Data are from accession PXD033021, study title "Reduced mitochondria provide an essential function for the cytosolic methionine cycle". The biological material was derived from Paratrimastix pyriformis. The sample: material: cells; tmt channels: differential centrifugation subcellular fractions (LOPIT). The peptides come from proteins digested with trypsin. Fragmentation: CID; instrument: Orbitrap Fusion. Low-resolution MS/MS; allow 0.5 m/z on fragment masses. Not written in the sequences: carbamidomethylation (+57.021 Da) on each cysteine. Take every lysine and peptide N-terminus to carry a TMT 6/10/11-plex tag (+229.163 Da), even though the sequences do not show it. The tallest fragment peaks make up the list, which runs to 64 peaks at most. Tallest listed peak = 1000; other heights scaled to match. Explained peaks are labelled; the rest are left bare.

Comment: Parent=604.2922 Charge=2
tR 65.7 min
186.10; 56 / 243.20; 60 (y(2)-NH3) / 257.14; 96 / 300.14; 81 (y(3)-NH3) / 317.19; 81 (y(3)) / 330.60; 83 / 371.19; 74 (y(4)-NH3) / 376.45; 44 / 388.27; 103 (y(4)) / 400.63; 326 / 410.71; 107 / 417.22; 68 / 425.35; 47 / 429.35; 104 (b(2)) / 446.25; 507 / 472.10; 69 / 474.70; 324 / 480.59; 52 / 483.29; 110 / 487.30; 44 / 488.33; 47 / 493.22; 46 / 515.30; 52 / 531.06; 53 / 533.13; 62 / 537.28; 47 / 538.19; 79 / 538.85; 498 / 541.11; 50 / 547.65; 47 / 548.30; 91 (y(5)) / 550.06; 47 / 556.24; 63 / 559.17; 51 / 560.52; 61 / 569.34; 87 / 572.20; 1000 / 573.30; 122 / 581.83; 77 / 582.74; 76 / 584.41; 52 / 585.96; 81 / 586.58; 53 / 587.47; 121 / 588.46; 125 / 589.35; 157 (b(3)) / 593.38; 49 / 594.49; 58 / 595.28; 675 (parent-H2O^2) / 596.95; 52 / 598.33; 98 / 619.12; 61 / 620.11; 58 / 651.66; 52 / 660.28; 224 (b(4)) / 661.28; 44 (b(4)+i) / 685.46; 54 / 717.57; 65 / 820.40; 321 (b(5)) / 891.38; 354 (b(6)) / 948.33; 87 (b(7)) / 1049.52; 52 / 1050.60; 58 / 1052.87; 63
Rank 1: QACACAGQL, 0.99
Modifications: only the fixed ones
Formula: C45[13C]4H83N14[15N]O16S2
Calculated monoisotopic mass: 1206.5688 Da
Mass error: +0.9 ppm
Taxon: Paratrimastix pyriformis
Precursor neutral mass: 1206.570 Da
Peptide ends: one end was not made by the enzyme